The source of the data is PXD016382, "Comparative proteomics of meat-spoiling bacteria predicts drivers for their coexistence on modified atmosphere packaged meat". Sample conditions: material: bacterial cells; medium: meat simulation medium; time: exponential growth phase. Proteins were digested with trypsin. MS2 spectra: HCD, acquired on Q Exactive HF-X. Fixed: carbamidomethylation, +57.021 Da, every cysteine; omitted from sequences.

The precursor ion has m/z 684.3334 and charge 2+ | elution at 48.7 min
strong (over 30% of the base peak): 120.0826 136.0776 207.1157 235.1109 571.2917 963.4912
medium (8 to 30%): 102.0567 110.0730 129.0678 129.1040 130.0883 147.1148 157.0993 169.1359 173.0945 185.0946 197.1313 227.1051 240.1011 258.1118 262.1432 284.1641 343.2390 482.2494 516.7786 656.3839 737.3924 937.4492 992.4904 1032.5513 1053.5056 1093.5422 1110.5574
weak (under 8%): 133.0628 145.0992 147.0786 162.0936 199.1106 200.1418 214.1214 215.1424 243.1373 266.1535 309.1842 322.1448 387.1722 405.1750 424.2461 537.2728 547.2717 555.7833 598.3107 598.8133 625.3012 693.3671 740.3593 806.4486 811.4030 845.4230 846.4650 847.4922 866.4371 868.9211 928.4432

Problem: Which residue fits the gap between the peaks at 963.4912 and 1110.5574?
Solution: The peaks are 147.0662 apart, matching phenylalanine (F) with residue mass 147.0684.

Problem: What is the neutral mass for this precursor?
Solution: 1366.652 Da, from (m/z − 1.00728) × 2.

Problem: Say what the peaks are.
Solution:
147.1148,y1 +K
537.2728,y4 +DQF
737.3924,y6 +SI
866.4371,y7 +E
963.4912,y8 +P
482.2494,y8++
1110.5574,y9 +F
555.7833,y9++
258.1118,b2 +EQ
129.1040,y1-H2O
130.0883,y1-NH3
1093.5422,y9-NH3
547.2717,y9-NH3++
240.1011,b2-H2O
387.1722,b3-H2O
102.0567,a1
120.0826,imm(F)

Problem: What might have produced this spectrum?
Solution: EQFPESIDQFK
Confidence in the match: 90%

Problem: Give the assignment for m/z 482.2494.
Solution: The peak at m/z 482.2494 comes from y8++, that is, the last 8 residues (PESIDQFK), charge 2+.

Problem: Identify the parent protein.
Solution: ParA family protein (RAK27_18570, A0AAW9K8Z1, Carnobacterium maltaromaticum), residues 116 to 126.

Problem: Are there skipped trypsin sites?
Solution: No site was missed.